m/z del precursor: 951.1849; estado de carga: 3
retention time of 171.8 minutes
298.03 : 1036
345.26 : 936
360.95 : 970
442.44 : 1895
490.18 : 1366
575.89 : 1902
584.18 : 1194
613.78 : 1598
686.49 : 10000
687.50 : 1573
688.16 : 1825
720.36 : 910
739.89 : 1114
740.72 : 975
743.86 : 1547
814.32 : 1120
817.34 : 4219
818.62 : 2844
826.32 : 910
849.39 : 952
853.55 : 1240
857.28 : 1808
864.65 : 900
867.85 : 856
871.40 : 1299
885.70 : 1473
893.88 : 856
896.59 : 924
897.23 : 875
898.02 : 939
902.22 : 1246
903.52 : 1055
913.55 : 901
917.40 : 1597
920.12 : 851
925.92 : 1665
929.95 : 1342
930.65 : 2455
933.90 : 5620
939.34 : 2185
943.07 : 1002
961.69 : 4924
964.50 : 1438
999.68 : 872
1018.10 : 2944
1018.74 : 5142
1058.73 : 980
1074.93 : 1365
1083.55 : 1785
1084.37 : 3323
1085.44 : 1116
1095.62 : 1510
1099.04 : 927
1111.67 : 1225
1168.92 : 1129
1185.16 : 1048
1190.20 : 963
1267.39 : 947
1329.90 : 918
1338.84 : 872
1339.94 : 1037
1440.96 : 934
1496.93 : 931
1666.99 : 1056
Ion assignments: 686.49 y5+; 961.69 b18++; 817.34 y6+; 1018.10 b19++; 930.65 y7+; 442.44 b2+; 1083.55 b20++; 687.50 y5+ iso1; 490.18 y3+; 1074.93 b20-H2O++; 1111.67 y10-H2O+; 1168.92 b9+; 814.32 y15++; 1058.73 y9+; 1496.93 b13+; 913.55 y7-NH3+; 1338.84 b11+
Putative IDs: {"[+229.1629]-VLPPINASFGLTGPEAGALMPVEWR": "90%"}
PTMs: a TMT 6/10/11-plex tag on the N-terminus; Molecular formula: C129[13C]4H208N31[15N]O35S; Calculated monoisotopic mass: 2850.5305 Da; Error: +0.8 ppm; Cleavages seen: 10 of 24; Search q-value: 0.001; From protein: N-acetyltransferase domain-containing protein (PAPYR_1974, A0ABQ8URD7); Protein positions: 205-229; Taxon: Paratrimastix pyriformis; Measured neutral mass: 2850.533 Da; Order not fixed by the main ion series: V1-L2, P3-F9, T12-G13, P14-A16, G17-A18, P21-V22, E23-R25

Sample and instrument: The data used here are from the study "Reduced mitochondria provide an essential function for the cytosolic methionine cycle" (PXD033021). Material from Paratrimastix pyriformis was analysed. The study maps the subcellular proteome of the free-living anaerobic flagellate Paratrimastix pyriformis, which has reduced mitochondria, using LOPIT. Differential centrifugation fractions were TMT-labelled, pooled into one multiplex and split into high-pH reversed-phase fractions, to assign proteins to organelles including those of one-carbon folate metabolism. Recorded for this sample: material: cells; tmt channels: differential centrifugation subcellular fractions (LOPIT). Digest: trypsin. For these measurements the instrument was Orbitrap Fusion and fragmentation was done by CID. Fragments were measured at unit resolution, so match them within 0.5 m/z.